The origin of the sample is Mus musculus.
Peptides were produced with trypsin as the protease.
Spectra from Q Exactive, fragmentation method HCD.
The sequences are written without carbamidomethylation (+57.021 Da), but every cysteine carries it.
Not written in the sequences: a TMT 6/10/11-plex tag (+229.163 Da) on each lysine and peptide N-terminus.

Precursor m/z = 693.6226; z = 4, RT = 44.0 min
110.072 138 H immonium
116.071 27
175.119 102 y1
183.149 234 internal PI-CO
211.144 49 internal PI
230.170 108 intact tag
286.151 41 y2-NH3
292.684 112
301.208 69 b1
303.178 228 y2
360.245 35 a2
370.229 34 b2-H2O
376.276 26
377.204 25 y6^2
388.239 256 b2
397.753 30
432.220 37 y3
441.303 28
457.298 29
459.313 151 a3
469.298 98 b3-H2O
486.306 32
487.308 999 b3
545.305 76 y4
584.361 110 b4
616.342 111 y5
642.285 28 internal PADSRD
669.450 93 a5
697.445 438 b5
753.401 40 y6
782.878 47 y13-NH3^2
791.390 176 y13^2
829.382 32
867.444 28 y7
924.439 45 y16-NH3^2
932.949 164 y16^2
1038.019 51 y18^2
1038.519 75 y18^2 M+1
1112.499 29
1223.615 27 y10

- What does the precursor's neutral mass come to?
  Subtract 1.00728 from the m/z and multiply the result by 4: 2770.461 Da.

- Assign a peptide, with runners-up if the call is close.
  ASVPIPIPADSRDNELNHAIEQR (99%)

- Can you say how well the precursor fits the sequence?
  Expected m/z 693.6214; deviation +1.7 ppm.